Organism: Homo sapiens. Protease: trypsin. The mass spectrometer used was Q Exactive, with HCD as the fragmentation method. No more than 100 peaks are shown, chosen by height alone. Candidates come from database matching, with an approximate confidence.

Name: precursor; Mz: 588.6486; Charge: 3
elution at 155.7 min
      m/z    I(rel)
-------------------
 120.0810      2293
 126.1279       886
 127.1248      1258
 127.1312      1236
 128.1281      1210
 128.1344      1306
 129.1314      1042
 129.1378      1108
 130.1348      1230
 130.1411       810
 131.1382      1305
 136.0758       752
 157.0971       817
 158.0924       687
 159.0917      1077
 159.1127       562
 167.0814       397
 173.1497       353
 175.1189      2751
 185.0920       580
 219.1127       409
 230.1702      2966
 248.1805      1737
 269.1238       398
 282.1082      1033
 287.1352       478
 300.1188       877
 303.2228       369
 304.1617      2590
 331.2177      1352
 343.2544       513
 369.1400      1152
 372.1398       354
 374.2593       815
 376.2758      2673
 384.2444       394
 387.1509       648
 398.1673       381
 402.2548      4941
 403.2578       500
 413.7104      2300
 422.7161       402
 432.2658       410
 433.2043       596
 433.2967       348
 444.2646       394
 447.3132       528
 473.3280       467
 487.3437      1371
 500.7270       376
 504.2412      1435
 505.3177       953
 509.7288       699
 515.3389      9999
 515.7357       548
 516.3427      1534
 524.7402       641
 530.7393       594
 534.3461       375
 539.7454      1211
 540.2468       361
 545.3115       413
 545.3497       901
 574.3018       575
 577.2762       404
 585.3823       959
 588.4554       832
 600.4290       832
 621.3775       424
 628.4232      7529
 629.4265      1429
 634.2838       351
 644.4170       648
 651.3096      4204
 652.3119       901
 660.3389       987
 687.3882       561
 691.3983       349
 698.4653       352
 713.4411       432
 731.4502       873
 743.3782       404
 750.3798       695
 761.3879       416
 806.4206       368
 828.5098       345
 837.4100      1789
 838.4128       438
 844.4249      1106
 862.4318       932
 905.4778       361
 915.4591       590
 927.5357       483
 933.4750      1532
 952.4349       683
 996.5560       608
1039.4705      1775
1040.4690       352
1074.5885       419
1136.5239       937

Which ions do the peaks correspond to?
175.1189: y1 +R, 304.1617: y2 +E, 433.2043: y3 +E, 504.2412: y4 +A, 651.3096: y5 +F, 750.3798: y6 +V, 837.4100: y7 +S, 952.4349: y8 +D, 1039.4705: y9 +S, 1136.5239: y10 +P, 331.2177: b1 +[TMT6plex]-T, 402.2548: b2 +A, 515.3389: b3 +L, 628.4232: b4 +L, 927.5357: b7 +PSD, 158.0924: y1-17, 287.1352: y2-17, 634.2838: y5-17, 384.2444: b2-18, 996.5560: b8-18, 303.2228: a1, 374.2593: a2, 487.3437: a3, 600.4290: a4, 157.0971: internal PS-28, 167.0814: internal PS-18, 185.0920: internal PS, 219.1127: internal FA, 282.1082: internal PSD-18, 300.1188: internal PSD, 387.1509: internal PSDS, 120.0810: imm F, 230.1702: tag ion, 126.1279: reporter, 127.1248: reporter, 127.1312: reporter, 128.1281: reporter, 128.1344: reporter, 129.1314: reporter, 129.1378: reporter, 130.1348: reporter, 130.1411: reporter, 131.1382: reporter, 403.2578: b2+i, 516.3427: b3+i, 629.4265: b4+i, 652.3119: y5+i, 838.4128: y7+i, 1040.4690: y9+i

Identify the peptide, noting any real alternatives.
[TMT6plex]-TALLPSDSVFAEER
Assignment confidence: firm, 99%

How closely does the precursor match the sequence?
Referenced to the computed m/z of 588.6507, the error is -3.7 ppm.

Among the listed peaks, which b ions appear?
b1, b2, b3, b4 and b7.